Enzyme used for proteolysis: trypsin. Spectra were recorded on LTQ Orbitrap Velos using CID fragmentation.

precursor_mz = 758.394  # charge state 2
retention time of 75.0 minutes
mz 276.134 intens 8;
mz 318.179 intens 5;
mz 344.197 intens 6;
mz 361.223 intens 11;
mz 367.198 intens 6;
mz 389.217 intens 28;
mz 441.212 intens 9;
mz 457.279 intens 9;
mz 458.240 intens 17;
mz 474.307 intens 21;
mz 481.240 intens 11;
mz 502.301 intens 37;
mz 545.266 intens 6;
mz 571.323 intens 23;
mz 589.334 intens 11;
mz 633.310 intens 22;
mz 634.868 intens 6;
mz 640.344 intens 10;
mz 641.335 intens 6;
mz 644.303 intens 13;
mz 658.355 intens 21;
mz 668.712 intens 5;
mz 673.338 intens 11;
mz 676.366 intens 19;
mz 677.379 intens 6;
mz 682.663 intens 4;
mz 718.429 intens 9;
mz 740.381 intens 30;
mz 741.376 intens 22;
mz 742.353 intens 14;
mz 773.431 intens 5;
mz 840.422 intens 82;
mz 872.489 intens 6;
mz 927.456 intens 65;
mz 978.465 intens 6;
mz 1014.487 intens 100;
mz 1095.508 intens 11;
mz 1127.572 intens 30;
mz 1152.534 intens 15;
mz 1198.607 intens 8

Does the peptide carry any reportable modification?
No, nothing to report.

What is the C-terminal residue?
It is lysine (K).

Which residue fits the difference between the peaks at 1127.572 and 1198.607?
A gap of 71.035 fits alanine (A), residue mass 71.037.

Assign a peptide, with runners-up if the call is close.
IGFALSSPVYNGYK, probability 0.99

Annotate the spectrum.
* 276.134 = internal GFA
* 318.179 = b3
* 361.223 = a4
* 367.198 = y3
* 389.217 = b4
* 474.307 = a5
* 481.240 = y4
* 502.301 = b5
* 571.323 = b6-H2O
* 589.334 = b6
* 644.303 = y5
* 658.355 = b7-H2O
* 673.338 = y12^2
* 676.366 = b7
* 840.422 = y7
* 872.489 = b9
* 927.456 = y8
* 1014.487 = y9
* 1127.572 = y10
* 1198.607 = y11

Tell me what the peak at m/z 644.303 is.
The peak at m/z 644.303 belongs to y5, i.e. the last 5 residues (YNGYK), charge 1+.

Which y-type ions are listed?
y3, y4, y5, y7, y8, y9, y10, y11 and y12.

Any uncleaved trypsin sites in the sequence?
No missed cleavages.

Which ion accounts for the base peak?
At m/z 1014.487: y9, corresponding to the last 9 residues (SSPVYNGYK), charge 1+.